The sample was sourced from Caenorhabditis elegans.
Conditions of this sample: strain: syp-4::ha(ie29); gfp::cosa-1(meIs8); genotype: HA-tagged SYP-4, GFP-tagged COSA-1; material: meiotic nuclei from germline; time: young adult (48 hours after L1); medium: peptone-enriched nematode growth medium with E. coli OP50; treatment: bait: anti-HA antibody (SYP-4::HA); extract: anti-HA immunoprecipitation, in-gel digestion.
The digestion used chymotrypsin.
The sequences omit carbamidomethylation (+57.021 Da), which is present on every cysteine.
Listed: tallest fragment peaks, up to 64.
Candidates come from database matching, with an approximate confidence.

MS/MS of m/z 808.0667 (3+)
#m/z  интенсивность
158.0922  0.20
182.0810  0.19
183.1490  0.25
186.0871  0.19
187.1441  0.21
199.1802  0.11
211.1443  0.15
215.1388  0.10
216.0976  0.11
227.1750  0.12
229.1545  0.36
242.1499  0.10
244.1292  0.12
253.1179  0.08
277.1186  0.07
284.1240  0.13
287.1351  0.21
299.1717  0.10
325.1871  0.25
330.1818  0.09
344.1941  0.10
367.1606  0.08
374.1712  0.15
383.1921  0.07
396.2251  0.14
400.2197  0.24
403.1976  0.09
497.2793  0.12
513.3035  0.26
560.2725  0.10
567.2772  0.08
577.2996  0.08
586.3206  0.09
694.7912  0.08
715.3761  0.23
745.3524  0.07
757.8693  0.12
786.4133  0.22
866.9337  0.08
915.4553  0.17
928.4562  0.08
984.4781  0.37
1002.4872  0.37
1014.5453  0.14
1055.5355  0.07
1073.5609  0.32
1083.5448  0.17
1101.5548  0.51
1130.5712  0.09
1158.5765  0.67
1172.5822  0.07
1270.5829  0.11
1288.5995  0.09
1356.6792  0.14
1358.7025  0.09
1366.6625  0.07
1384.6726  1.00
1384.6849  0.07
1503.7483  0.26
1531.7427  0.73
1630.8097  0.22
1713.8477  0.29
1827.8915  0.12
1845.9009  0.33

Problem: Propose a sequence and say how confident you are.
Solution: VHRNAHAESVGPEFVTNPINAY - 0.99

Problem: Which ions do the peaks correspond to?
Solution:
158.0922  int NA-CO
182.0810  y_1
183.1490  int PI-CO
186.0871  int NA
211.1443  int PI
216.0976  int TN
244.1292  int SVG
253.1179  y_2
277.1186  int EF
284.1240  int GPE
299.1717  int INA
325.1871  int NPI
367.1606  y_3
374.1712  int PEF
383.1921  int VGPE
396.2251  int PINA
560.2725  y_5-NH3
577.2996  y_5
715.3761  b_6
786.4133  b_7
915.4553  b_8
984.4781  b_9-H2O
1002.4872  b_9
1073.5609  a_10
1083.5448  b_10-H2O
1101.5548  b_10
1158.5765  b_11
1356.6792  a_13
1366.6625  b_13-H2O
1384.6726  b_13
1503.7483  a_14
1531.7427  b_14
1630.8097  b_15
1713.8477  b_16-H2O
1827.8915  b_17-H2O
1845.9009  b_17

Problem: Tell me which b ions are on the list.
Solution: b6, b7, b8, b9, b10, b11, b13, b14, b15 and b17.

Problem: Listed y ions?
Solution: y1, y2, y3 and y5.

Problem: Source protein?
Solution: Prolyl 4-hydroxylase subunit alpha-2 (phy-2, Q20065), residues 61 to 82.